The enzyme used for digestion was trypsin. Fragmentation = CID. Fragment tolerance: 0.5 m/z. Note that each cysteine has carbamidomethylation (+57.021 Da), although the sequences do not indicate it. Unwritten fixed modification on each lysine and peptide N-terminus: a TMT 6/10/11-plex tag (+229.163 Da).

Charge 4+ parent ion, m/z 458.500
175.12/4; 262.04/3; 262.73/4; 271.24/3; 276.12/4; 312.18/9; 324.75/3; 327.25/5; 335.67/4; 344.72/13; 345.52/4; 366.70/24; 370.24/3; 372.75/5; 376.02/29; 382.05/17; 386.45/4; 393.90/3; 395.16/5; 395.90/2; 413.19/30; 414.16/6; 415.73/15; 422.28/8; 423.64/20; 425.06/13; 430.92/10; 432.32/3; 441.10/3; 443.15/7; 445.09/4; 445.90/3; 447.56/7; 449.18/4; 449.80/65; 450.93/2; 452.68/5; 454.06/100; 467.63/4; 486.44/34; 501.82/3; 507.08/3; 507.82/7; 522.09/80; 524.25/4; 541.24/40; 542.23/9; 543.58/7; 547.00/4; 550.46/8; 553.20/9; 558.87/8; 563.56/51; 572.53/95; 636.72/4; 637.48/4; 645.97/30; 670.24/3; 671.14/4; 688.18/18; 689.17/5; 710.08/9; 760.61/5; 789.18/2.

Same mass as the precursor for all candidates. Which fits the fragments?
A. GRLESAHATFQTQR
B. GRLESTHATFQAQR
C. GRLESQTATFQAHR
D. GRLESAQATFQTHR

The answer is D. b and y ions matched: 6 for A, 10 for B, 8 for C and 20 for D.

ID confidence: almost certain, 99%
Fragment annotation: y1 at 175.12; y2 at 312.18; y5++ at 344.72; y3 at 413.19; y3 isotope at 414.16; y7++ at 430.92; b2 at 443.15; precursor-H2O++++ at 454.06; b7++ at 486.44; b8++ at 522.09; y4 at 541.24; y4 isotope at 542.23; b13+++ at 553.20; b9-H2O++ at 563.56; b9++ at 572.53; b10++ at 645.97; y5 at 688.18; y5 isotope at 689.17; b11++ at 710.08